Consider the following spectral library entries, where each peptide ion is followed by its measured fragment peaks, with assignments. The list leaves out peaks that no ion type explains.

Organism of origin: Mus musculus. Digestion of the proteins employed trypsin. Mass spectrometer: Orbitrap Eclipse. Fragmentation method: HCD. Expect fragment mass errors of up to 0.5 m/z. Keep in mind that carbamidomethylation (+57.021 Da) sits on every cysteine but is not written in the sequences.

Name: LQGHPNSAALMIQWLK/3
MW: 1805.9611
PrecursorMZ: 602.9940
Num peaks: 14
242.2 29 b2 or y2-H2O
436.1 17 b4
438.9 26 b9^2+
446.2 28 y3
574.2 31 y4
687.4 55 y5
688.2 19 y5 isotope
734.2 15 b7
805.3 19 b8
818.4 56 y6
876.6 100 b9
931.6 34 y7
989.6 44 b10
990.4 19 b10 isotope
Posterior probability: 0.99

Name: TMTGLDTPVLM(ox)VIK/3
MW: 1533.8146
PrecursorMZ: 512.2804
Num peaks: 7
260.3 12 y2
407.9 97 y7^2+
458.8 23 y8^2+ or b9^2+
619.3 100 y5 or b6
702.4 28 b7-H2O
703.3 16 b7-H2O isotope
720.4 28 b7
Posterior probability: 0.99